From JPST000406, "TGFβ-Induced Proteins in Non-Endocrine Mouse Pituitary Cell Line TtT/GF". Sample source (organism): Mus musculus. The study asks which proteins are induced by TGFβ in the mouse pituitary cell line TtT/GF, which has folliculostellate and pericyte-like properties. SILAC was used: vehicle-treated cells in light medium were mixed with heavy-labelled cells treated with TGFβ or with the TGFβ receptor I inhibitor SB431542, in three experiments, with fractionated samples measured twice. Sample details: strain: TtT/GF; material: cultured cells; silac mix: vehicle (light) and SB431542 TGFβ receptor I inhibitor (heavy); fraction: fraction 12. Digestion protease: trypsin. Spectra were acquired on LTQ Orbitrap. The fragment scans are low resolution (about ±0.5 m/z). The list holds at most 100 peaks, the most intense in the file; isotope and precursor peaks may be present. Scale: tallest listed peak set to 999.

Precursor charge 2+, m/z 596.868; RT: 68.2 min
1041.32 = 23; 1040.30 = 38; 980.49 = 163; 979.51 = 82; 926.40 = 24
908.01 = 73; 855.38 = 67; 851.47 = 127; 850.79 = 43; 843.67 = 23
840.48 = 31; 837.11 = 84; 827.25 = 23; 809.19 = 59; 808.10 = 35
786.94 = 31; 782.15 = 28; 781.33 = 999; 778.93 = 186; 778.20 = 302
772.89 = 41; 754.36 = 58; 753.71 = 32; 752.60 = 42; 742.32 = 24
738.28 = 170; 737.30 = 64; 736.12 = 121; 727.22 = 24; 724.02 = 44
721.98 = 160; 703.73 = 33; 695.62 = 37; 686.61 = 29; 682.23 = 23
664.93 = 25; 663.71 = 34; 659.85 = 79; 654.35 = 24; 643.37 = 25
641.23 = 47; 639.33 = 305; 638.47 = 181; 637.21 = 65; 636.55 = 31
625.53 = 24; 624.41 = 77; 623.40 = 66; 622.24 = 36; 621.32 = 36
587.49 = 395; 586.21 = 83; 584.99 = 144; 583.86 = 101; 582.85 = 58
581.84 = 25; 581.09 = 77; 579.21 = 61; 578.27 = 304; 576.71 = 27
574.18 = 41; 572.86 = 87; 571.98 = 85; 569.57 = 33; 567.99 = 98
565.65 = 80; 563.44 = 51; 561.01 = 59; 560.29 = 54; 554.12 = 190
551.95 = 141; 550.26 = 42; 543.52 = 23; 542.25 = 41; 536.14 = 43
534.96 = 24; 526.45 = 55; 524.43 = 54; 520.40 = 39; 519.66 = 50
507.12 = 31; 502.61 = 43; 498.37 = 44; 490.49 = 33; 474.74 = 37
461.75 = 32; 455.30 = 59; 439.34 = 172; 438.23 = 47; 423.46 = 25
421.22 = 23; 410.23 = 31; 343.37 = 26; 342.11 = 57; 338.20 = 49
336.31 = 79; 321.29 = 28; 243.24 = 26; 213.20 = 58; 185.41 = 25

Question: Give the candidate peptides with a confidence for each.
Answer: VLELVSITANK(+6.02), 99%

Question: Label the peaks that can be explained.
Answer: 587.49 precursor-H2O²⁺ | 639.33 y6 | 554.12 b5 | 439.34 y4 | 738.28 y7 | 980.49 y9 | 851.47 y8 | 855.38 b8 | 623.40 b6-H2O | 455.30 b4 | 754.36 b7 | 213.20 b2 | 342.11 b3 | 338.20 y3 | 641.23 b6 | 621.32 y6-H2O | 926.40 b9 | 421.22 y4-H2O

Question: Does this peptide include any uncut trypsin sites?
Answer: No missed cleavages.

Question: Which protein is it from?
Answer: Serine hydroxymethyltransferase, mitochondrial (Shmt2, Q9CZN7), residues 399 to 409.

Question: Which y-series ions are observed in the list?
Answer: y3, y4, y6, y7, y8 and y9.

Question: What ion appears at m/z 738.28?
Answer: m/z 738.28 is identified as y7, representing the last 7 residues (VSITANK), charge 1+.